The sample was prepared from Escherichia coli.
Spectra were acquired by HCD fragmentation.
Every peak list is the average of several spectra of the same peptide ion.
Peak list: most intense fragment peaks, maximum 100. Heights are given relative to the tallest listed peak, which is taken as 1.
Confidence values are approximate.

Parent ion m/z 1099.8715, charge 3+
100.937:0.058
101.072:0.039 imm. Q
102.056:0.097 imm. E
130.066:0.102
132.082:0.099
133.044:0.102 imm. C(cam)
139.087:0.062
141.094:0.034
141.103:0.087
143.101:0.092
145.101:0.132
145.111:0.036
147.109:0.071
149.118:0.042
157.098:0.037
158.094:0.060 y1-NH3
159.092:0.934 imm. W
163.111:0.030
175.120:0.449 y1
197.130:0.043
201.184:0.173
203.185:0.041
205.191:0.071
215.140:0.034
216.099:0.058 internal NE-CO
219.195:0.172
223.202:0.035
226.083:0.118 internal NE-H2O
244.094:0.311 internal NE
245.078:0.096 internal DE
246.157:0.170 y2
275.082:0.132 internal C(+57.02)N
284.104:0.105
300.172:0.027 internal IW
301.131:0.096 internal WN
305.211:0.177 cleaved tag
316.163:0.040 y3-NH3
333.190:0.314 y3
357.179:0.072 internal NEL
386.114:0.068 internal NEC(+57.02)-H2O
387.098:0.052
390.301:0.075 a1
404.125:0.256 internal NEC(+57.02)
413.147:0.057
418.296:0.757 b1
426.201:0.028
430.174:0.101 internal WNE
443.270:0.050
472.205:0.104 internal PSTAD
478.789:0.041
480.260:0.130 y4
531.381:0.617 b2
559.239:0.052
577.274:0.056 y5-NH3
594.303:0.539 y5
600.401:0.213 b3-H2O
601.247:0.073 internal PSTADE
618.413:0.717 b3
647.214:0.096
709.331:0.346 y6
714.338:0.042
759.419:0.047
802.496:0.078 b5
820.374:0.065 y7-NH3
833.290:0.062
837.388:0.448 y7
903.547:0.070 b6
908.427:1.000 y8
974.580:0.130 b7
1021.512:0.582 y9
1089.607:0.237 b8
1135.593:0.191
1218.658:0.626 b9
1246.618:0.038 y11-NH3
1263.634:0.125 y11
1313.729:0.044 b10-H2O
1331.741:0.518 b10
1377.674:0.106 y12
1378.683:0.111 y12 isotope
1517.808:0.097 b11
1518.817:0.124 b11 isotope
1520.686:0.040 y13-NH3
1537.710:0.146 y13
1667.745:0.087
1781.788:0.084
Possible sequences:
* (+304.21)-LLSPSTADEIWNEC(+57.02)NELLAQDNFSAR - 99%
PTMs: an iTRAQ 8-plex tag on the N-terminus and carbamidomethylation on C14
Calculated monoisotopic mass: 3296.5926 Da
Matched intensity: 83%
From protein: Uronate isomerase (uxaC, P0A8G3)
Location: 118-143
Residues whose order the peaks leave open: P4-S5, N12-E13, E16-L17